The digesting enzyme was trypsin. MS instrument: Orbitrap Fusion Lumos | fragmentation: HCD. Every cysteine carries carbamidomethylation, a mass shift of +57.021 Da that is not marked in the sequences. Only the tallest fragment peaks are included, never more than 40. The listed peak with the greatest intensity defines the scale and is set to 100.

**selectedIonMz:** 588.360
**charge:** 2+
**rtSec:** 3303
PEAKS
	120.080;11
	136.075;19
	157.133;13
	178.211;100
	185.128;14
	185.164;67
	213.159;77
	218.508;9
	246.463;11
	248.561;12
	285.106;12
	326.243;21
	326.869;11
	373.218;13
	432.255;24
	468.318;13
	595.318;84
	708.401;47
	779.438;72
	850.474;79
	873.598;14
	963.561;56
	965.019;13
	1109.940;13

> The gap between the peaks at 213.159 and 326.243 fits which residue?
They sit 113.084 apart, and that matches leucine or isoleucine (L/I) (residue mass 113.084).

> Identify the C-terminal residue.
Arginine, written R.

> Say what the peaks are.
432.255 y4
595.318 y5
708.401 y6
779.438 y7
850.474 y8
963.561 y9
213.159 b2
326.243 b3
468.318 b5
185.164 a2
157.133 internal LA-CO
185.128 internal LA
136.075 immonium Y

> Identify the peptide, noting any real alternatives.
VLLAAIYGSLR
Estimated probability: 0.99

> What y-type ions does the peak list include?
y4, y5, y6, y7, y8 and y9.